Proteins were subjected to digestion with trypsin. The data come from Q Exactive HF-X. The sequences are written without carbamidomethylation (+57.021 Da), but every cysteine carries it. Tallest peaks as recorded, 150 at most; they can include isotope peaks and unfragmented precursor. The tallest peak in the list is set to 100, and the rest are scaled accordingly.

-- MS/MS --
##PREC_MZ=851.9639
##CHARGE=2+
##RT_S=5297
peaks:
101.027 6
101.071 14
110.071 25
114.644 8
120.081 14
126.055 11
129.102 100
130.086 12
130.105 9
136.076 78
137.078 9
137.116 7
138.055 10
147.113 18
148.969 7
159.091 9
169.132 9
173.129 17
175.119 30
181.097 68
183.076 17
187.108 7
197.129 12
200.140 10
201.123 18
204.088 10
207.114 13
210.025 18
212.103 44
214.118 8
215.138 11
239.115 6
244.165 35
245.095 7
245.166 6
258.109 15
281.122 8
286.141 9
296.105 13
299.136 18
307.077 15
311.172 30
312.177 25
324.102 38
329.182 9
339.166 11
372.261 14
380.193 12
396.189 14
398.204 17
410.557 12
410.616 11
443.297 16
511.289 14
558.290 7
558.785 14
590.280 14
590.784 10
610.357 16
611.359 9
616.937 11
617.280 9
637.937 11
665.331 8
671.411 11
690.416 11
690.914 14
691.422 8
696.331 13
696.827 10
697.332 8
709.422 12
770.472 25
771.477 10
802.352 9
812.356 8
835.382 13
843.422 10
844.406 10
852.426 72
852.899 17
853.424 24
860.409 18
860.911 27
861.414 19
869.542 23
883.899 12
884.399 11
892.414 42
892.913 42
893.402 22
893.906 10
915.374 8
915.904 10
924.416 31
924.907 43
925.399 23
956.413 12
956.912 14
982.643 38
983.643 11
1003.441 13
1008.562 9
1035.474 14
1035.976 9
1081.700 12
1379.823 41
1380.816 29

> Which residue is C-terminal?
That is lysine (K).

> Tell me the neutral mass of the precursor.
Using (m/z − 1.00728) × 2, the mass is 1701.913 Da.

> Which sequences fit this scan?
YCPNSVLVVIDAKPK (confident, 99%)

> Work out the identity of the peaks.
* 147.113 = y1
* 244.165 = y2
* 372.261 = y3
* 443.297 = y4
* 671.411 = y6
* 770.472 = y7
* 869.542 = y8
* 1081.700 = y10
* 1379.823 = y13
* 690.416 = y13++
* 324.102 = b2
* 129.102 = y1-H2O
* 130.086 = y1-NH3
* 296.105 = a2
* 281.122 = int PNS-H2O
* 299.136 = int PNS
* 398.204 = int PNSV
* 511.289 = int PNSVL
* 610.357 = int PNSVLV
* 136.076 = imm(Y)
* 130.105 = y1-H2O isotope
* 137.078 = imm(Y) isotope
* 245.166 = y2 isotope
* 611.359 = int PNSVLV isotope
* 690.914 = y13++ isotope
* 691.422 = y13++ 2nd isotope
* 771.477 = y7 isotope
* 1380.816 = y13 isotope